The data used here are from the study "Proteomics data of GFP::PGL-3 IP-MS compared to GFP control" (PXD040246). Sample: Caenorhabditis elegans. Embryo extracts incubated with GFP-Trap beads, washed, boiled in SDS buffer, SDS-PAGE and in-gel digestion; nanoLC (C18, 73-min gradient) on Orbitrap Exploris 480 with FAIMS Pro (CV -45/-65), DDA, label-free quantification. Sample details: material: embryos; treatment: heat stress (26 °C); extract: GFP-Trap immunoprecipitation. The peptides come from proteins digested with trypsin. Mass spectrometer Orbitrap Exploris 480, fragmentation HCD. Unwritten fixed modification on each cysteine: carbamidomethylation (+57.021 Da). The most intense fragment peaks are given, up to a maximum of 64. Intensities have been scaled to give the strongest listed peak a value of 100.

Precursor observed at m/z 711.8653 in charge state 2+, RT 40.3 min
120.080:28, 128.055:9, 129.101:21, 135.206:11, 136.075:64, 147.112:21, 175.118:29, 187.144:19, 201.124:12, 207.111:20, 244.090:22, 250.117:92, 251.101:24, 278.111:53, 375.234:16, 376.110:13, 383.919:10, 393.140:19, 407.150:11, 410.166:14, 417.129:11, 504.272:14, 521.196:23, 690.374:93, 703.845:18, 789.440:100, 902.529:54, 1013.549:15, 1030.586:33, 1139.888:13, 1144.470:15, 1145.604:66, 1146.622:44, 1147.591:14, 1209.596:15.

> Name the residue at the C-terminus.
Arginine (R)

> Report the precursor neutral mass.
It is 1421.716 Da, since (m/z − 1.00728) × 2 gives that value.

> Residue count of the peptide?
12 residues.

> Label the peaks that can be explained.
y1 175.118; y3 375.234; y4 504.272; y6 690.374; y7 789.440; y8 902.529; y9 1030.586; y10 1145.604; b2 278.111; b3 393.140; b4 521.196; y9-NH3 1013.549; b3-NH3 376.110; a2 250.117; int(SI) 201.124; int(DQ) 244.090; Y immonium 136.075

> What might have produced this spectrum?
NYDQIVSVESIR (very strong, 99%)

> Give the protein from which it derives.
Myosin motor domain-containing protein (hum-4, Q20456), residues 2514 to 2525.

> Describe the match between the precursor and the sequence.
Theoretical m/z 711.8648; mass error +0.7 ppm.

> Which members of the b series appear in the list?
b2, b3 and b4.